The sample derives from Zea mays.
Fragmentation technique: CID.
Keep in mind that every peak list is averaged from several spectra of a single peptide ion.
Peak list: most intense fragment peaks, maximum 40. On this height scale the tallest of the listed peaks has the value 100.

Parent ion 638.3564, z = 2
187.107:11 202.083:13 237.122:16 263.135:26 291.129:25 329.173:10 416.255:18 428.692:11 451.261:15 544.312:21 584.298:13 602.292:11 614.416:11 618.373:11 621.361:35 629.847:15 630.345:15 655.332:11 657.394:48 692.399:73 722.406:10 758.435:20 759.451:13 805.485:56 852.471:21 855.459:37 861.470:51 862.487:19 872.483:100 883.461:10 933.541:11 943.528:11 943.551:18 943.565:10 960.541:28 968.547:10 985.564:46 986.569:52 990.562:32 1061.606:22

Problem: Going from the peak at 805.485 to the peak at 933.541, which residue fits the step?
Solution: The two peaks differ by 128.056; this matches glutamine (Q), residue mass 128.059.

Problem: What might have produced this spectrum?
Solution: DVAGQLAAVYLR (99%)

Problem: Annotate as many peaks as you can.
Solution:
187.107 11 a2
202.083 13 unknown
237.122 16 unknown
263.135 26 unknown
291.129 25 unknown
329.173 10 unknown
416.255 18 unknown
428.692 11 unknown
451.261 15 y3
544.312 21 unknown
584.298 13 b6
602.292 11 unknown
614.416 11 unknown
618.373 11 unknown
621.361 35 y5
629.847 15 unknown
630.345 15 unknown
655.332 11 b7
657.394 48 unknown
692.399 73 y6
722.406 10 unknown
758.435 20 unknown
759.451 13 unknown
805.485 56 y7
852.471 21 unknown
855.459 37 unknown
861.470 51 unknown
862.487 19 unknown
872.483 100 unknown
883.461 10 unknown
933.541 11 y8
943.528 11 unknown
943.551 18 unknown
943.565 10 unknown
960.541 28 unknown
968.547 10 unknown
985.564 46 unknown
986.569 52 unknown
990.562 32 y9
1061.606 22 y10

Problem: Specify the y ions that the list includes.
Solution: y3, y5, y6, y7, y8, y9 and y10.

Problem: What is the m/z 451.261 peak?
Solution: That's y3 at m/z 451.261, in other words the last 3 residues (YLR), charge 1+.

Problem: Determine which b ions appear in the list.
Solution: b6 and b7.